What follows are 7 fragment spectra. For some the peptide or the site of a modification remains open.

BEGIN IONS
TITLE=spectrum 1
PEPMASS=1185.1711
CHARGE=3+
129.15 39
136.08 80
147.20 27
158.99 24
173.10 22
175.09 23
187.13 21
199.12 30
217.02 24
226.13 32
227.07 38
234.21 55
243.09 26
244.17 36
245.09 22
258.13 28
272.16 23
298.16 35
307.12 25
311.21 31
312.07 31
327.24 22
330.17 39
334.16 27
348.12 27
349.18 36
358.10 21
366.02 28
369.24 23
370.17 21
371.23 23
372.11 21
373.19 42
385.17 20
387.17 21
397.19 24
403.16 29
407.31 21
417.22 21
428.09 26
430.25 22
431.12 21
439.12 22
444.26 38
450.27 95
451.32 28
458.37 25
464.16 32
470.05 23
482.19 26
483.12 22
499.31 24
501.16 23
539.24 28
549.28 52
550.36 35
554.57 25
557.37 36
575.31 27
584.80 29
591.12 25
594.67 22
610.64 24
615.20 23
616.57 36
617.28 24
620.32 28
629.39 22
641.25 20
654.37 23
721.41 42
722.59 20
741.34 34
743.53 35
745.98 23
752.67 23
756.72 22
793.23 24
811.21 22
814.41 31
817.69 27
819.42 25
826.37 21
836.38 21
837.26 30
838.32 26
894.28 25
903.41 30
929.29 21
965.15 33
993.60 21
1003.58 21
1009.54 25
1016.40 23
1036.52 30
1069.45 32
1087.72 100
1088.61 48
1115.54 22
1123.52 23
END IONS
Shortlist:
1) LSQTAS(+79.97)EDSDVFGEADAIQNNGTSAEDTAVTDSK, probability 55%
2) LSQTASEDS(+79.97)DVFGEADAIQNNGTSAEDTAVTDSK, probability 20%
3) LSQTASEDSDVFGEADAIQNNGT(+79.97)SAEDTAVTDSK, probability 10%
Marked peaks (top candidate):
ion	m/z
y_1-H2O	129.15
y_1	147.20
a_2	173.10
y_2	234.21
y_3	349.18
b_4	430.25
y_4	450.27
y_4 M+1	451.32
y_5	549.28
y_6	620.32
y_7	721.41
y_7 M+1	722.59
b_8-H3PO4	814.41
y_8-NH3 or y_16(2+)	819.42
y_8	836.38
b_10-H3PO4	1016.40
y_10	1036.52
y_21(2+)	1069.45
b_11-H3PO4	1115.54
y_11	1123.52

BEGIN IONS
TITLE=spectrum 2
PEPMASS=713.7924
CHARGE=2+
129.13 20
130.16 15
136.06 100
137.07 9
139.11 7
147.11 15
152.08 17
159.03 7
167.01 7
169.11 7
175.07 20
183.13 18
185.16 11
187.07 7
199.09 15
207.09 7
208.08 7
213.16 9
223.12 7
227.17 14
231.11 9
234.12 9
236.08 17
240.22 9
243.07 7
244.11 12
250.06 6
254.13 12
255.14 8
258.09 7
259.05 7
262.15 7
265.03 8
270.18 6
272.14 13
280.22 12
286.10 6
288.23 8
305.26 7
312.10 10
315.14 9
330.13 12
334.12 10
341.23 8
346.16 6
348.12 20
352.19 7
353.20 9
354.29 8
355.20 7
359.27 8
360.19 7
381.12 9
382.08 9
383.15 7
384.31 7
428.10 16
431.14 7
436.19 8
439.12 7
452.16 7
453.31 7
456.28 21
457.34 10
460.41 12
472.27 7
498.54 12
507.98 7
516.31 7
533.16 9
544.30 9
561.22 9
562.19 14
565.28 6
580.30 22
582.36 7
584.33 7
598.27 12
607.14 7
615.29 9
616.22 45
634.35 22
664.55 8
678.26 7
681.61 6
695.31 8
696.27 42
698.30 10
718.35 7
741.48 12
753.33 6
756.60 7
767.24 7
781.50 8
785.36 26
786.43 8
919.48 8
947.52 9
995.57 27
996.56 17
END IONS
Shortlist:
1) S(+79.97)PS(+79.97)PISNQPSPR, probability 98%
Marked peaks:
ion	m/z
b_2-H3PO4	167.01
y_1	175.07
y_2-H2O	254.13
b_2	265.03
y_2	272.14
b_3-H3PO4	334.12
y_3	359.27
b_4-H3PO4	431.14
y_4	456.28
y_5	584.33
y_6	698.30
y_7	785.36
y_7 M+1	786.43
y_9	995.57
y_9 M+1	996.56

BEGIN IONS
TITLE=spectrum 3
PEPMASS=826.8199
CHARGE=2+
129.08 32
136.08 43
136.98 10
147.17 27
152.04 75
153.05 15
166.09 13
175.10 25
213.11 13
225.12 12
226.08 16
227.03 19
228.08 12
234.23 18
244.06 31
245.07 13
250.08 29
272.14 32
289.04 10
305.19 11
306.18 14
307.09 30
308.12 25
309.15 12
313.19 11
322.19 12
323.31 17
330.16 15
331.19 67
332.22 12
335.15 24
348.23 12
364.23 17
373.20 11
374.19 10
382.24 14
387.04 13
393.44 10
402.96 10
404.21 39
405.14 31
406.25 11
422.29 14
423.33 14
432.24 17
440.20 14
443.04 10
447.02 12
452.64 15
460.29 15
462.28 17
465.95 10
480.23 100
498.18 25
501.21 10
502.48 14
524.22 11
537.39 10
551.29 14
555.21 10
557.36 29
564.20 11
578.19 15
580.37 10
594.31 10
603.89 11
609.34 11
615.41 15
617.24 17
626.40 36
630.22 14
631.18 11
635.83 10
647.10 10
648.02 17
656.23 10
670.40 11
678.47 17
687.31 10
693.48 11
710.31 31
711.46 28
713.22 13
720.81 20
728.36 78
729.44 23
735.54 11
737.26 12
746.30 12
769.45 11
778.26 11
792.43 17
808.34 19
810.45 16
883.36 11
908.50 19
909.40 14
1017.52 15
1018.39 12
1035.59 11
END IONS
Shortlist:
1) QSHS(+79.97)PQPS(+79.97)SPEPSK, probability 60%
2) QSHS(+79.97)PQPSS(+79.97)PEPSK, probability 20%
3) QS(+79.97)HSPQPS(+79.97)SPEPSK, probability 15%
4) QS(+79.97)HSPQPSS(+79.97)PEPSK, probability 5%
Marked peaks (top candidate):
ion	m/z
y_1-H2O	129.08
y_1	147.17
y_2	234.23
y_3	331.19
b_3-H2O	335.15
b_4-H3PO4	422.29
y_4	460.29
y_5	557.36
b_5	617.24
b_12(2+) or y_12-H2O(2+)	710.31
b_6-NH3	728.36
b_6-NH3 M+1	729.44
y_8-H3PO4	810.45
y_8	908.50
y_8 M+1	909.40
y_10-H3PO4	1035.59

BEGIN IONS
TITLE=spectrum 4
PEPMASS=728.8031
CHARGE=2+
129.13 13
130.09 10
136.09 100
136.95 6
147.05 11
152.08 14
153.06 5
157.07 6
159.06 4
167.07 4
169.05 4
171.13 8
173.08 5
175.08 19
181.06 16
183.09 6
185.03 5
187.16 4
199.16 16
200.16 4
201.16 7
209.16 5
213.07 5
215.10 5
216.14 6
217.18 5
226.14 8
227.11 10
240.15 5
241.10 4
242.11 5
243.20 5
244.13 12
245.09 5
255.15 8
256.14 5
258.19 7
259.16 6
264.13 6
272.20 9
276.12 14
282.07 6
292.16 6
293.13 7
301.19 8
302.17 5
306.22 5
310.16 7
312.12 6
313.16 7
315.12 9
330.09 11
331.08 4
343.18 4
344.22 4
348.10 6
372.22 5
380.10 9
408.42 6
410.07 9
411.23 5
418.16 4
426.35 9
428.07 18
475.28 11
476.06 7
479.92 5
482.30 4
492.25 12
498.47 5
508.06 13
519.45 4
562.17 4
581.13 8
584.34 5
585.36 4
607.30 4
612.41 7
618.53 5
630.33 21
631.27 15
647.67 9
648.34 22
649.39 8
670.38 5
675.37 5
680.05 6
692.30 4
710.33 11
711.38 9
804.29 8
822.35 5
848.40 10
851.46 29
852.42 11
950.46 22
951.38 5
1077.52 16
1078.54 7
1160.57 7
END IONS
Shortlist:
1) TPT(+79.97)PEPFDSETR, probability 90%
2) T(+79.97)PTPEPFDSETR, probability 5%
Marked peaks (top candidate):
ion	m/z
a_2	171.13
y_1	175.08
b_2-H2O	181.06
b_2	199.16
y_2-H2O	258.19
y_2	276.12
b_3-H3PO4	282.07
b_3	380.10
y_7(2+)	426.35
y_4-NH3	475.28
y_4	492.25
y_5	607.30
a_7	822.35
y_7	851.46
y_7 M+1	852.42
y_9	1077.52
y_9 M+1	1078.54
y_10-H3PO4	1160.57

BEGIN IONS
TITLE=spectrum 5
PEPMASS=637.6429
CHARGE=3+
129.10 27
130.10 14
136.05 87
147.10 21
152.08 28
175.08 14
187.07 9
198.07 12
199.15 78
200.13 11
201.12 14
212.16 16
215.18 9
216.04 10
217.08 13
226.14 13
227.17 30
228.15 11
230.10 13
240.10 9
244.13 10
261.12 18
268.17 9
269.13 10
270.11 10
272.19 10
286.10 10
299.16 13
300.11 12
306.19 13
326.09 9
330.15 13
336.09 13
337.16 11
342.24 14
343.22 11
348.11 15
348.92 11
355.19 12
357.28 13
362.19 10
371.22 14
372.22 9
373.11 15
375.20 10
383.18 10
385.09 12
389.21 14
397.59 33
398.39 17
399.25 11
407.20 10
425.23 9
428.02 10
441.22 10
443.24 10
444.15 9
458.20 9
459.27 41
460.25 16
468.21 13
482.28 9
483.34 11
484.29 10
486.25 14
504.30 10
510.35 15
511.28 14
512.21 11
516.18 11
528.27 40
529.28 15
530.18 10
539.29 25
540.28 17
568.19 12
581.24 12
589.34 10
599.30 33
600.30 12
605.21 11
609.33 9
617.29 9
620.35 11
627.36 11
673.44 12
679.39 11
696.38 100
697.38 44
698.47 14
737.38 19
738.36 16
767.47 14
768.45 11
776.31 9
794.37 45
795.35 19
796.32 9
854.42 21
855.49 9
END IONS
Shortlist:
1) ILDTSSLTQSAPAS(+79.97)PTNK, probability 98%
Marked peaks:
ion	m/z
y_1-H2O	129.10
y_1	147.10
a_2	199.15
b_2	227.17
y_2-NH3	244.13
y_2	261.12
b_3	342.24
y_3	362.19
y_7(2+)	397.59
b_4-H2O	425.23
y_4-H2O	441.22
b_4	443.24
y_4	459.27
y_4 M+1	460.25
y_5-H3PO4	528.27
y_5-H3PO4 M+1	529.28
b_6	617.29
y_7-H3PO4	696.38
y_7	794.37
y_7 M+1	795.35

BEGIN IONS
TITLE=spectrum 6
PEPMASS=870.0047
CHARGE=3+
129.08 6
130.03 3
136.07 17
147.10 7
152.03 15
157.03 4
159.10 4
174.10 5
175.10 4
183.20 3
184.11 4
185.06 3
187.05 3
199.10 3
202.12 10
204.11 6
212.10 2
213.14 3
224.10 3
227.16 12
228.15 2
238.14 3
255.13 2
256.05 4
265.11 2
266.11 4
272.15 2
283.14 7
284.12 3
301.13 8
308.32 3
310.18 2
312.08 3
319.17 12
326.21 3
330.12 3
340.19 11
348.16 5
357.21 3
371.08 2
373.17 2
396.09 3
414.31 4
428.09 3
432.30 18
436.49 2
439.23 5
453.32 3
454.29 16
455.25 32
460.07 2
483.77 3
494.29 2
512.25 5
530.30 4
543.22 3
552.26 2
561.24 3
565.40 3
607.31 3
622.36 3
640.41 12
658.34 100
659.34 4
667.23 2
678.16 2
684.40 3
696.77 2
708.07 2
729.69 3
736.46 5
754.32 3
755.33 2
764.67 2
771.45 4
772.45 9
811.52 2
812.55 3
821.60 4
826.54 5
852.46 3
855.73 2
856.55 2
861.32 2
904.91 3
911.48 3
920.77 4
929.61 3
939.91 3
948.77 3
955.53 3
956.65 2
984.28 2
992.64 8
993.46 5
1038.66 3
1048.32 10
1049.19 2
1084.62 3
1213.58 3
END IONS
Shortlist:
1) NSVQSGES(+79.97)DS(+79.97)DEEEESREPPIK, probability 50%
2) NSVQS(+79.97)GESDS(+79.97)DEEEESREPPIK, probability 35%
3) NSVQS(+79.97)GES(+79.97)DSDEEEESREPPIK, probability 15%
Marked peaks (top candidate):
ion	m/z
y_1	147.10
a_2	174.10
b_2	202.12
b_3	301.13
y_3-NH3	340.19
y_3	357.21
y_4	454.29
y_7	826.54
y_8	955.53
y_8 M+1	956.65
b_9	984.28
y_9	1084.62
y_10	1213.58

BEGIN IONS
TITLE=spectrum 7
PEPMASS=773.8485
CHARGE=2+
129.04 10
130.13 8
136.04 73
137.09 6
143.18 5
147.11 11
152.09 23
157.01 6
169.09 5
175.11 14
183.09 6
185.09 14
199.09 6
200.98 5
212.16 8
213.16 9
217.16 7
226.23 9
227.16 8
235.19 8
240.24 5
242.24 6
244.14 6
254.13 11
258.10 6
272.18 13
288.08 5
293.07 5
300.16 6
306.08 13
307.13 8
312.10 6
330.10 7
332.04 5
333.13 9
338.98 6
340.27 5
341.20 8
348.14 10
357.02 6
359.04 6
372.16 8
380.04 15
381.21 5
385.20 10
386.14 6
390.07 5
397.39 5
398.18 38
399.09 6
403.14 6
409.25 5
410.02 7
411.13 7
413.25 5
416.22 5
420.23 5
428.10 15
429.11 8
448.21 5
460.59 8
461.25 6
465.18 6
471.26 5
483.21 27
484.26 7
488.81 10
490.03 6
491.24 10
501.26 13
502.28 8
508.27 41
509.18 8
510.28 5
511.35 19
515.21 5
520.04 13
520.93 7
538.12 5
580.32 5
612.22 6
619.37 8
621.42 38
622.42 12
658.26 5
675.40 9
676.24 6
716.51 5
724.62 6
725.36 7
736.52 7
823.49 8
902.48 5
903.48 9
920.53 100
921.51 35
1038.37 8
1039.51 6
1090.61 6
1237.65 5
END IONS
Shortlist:
1) SSDS(+79.97)GLPSDIPHVR, probability 55%
2) SS(+79.97)DSGLPSDIPHVR, probability 25%
3) S(+79.97)SDSGLPSDIPHVR, probability 15%
Marked peaks (top candidate):
ion	m/z
a_2	147.11
b_2 or y_1	175.11
b_3-H2O	272.18
b_4-H3PO4	359.04
b_5-H3PO4	416.22
y_4-NH3	491.24
y_4	508.27
y_4 M+1	509.18
y_5	621.42
y_5 M+1	622.42
y_6	736.52
y_7	823.49
y_8-H2O	902.48
y_8-NH3	903.48
y_8	920.53
y_8 M+1	921.51
b_11-H3PO4	1038.37
y_10	1090.61

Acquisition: The sample material stems from Mus musculus. Which instrument? Orbitrap Fusion Lumos. Fragment m/z values are accurate only to about 0.5.